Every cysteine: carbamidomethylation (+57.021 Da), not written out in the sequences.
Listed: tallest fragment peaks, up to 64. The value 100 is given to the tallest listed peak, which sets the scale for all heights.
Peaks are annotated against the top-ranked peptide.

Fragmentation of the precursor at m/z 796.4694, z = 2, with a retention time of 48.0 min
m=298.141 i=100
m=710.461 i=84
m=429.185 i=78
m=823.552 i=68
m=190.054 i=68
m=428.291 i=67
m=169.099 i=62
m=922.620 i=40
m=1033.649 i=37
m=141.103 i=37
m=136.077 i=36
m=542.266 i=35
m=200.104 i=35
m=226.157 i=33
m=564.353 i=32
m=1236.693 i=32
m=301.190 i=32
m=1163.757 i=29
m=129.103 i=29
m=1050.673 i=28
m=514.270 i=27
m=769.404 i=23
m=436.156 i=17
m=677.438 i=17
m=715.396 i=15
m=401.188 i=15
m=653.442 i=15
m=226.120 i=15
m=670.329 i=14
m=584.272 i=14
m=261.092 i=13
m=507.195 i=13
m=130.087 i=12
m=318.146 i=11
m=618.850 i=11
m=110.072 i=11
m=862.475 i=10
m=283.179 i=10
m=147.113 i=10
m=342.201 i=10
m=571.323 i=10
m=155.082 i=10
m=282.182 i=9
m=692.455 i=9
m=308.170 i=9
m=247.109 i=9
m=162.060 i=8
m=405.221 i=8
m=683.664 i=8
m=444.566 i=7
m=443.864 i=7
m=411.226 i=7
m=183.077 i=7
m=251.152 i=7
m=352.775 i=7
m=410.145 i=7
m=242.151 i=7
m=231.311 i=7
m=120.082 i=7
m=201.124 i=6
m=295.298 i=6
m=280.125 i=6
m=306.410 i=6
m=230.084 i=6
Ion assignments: 147.113 y1+ +K | 428.291 y4+ +PAL | 653.442 y6+ +PK | 710.461 y7+ +G | 823.552 y8+ +L | 922.620 y9+ +V | 1050.673 y10+ +Q | 1163.757 y11+ +I | 169.099 b2+ +PA | 298.141 b3+ +E | 429.185 b4+ +M | 542.266 b5+ +I | 670.329 b6+ +Q | 769.404 b7+ +V | 129.103 y1-H2O+ | 130.087 y1-NH3+ | 1033.649 y10-NH3+ | 141.103 a2+ | 401.188 a4+ | 514.270 a5+ | 155.082 int. GP | 226.157 int. PK | 242.151 int. IQ | 261.092 int. EM | 282.182 int. PAL | 283.179 int. GPK
Top hit: PAEMIQVLGPKPALK
Confidence: confident, 99%
Modifications: none
Elemental formula: C73H126N18O19S
Precursor mass error: +4.7 ppm
Cleavages seen: 10 of 14
Protein's organism: Homo sapiens
Measured neutral mass: 1590.924 Da
Order not fixed by the main ion series: P1-A2, P10-K11, P12-L14

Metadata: Sample organism: Homo sapiens. The peptide ions were fragmented by HCD.